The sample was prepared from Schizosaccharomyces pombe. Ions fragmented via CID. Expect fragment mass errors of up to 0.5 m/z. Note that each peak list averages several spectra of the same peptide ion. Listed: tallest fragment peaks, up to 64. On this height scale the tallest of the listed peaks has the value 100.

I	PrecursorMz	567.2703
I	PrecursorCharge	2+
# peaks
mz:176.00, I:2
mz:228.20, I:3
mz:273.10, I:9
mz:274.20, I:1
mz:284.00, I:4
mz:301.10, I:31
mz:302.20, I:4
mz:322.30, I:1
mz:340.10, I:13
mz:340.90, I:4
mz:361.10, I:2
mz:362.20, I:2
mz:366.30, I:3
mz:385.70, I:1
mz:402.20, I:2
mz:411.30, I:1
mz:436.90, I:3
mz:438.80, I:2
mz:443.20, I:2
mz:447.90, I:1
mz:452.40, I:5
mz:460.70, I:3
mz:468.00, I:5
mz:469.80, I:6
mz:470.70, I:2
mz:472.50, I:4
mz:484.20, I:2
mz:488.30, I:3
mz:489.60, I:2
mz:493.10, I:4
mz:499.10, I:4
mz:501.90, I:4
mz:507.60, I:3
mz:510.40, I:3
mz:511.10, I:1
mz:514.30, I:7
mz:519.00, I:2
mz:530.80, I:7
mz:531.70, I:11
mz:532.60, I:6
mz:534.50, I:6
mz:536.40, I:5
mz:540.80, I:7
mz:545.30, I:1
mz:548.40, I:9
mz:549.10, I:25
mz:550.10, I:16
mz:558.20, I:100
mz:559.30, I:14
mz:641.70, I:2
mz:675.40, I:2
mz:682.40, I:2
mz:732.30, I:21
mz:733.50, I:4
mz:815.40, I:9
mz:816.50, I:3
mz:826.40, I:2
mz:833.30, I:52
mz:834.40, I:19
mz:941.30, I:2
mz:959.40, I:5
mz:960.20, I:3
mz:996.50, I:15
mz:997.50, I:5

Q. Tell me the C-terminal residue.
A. Arginine, i.e. R.

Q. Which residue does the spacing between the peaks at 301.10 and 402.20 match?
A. The spacing of 101.10 matches threonine (T), whose residue mass is 101.05.

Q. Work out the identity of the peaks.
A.
| m/z | ion |
|---|---|
| 675.40 | y6 |
| 732.30 | y7 +G |
| 833.30 | y8 +T |
| 996.50 | y9 +Y |
| 301.10 | b2 +HY |
| 402.20 | b3 +T |
| 959.40 | b9 |
| 815.40 | y8-H2O |
| 826.40 | b8-H2O |
| 941.30 | b9-H2O |
| 273.10 | a2 or y2-NH3 |
| 558.20 | precursor-H2O 2+ |
| 816.50 | y8-H2O isotope |
| 834.40 | y8 isotope |
| 997.50 | y9 isotope |

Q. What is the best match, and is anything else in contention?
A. HYTGSQVADR, very high